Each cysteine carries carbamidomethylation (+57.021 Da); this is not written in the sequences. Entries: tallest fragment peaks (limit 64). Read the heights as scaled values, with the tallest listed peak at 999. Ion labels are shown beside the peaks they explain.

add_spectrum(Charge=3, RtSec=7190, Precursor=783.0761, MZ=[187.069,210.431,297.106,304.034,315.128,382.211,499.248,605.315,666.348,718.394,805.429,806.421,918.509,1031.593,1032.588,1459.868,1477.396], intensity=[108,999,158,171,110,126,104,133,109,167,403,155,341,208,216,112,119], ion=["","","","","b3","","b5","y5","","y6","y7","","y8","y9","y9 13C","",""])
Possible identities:
1. ENALAAATEATCILLSIDETIK (fairly high, 90%)
Calculated mass: 2346.1988 Da
Precursor error: +3.2 ppm
Matched intensity: 45%
Bond coverage: 7 of 21
Source protein: T-complex protein 1 subunit eta (TGME49_297500, S8FBF9)
Precursor neutral mass: 2346.206 Da

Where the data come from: Species of origin: Toxoplasma gondii. Enzyme used for proteolysis: trypsin. What were the spectra measured on? Q Exactive HF.